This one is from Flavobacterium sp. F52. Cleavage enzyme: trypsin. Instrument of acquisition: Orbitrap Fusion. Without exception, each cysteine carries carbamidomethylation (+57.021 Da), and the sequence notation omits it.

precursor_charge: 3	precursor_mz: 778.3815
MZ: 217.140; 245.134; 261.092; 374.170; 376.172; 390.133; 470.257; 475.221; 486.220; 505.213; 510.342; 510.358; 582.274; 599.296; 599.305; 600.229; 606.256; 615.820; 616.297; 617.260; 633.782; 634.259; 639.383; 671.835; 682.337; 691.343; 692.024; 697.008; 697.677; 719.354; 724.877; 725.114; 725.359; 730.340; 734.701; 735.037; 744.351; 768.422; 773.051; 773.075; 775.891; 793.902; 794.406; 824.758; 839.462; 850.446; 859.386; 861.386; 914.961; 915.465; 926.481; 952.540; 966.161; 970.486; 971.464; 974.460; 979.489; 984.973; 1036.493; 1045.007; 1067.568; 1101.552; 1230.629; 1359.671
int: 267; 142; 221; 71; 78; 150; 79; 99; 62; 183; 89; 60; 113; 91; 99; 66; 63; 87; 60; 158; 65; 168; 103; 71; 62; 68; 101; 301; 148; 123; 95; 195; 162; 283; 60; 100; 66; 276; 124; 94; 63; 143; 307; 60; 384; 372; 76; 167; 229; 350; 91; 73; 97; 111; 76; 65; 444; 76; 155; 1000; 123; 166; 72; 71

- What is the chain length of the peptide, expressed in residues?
  Length: 19 residues.

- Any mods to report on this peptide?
  None to report.

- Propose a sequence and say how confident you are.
  1. MIMEELNIEYDLAEELLHK (0.99)

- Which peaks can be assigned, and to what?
  y17++ at 1045.007, y16++ at 979.489, y7 at 839.462, y14++ at 850.446, y15++ isotope at 915.465, y17+++ at 697.008, y6 at 768.422, a2 at 217.140, y15++ at 914.961, b4 at 505.213, b5 at 634.259, b7 at 861.386, y18++ at 1101.552, y17-NH3++ at 1036.493, int MEE at 390.133, y13++ at 793.902, b2 at 245.134, y9 at 1067.568, y16-H2O++ at 970.486, y5 at 639.383, y18+++ isotope at 735.037, y4 at 510.342, y10++ at 615.820, int ELNI at 470.257, b3 at 376.172, y8 at 952.540, y10 at 1230.629, y11-NH3++ at 671.835, y11 at 1359.671, b8 at 974.460, int EELN at 486.220, y18+++ at 734.701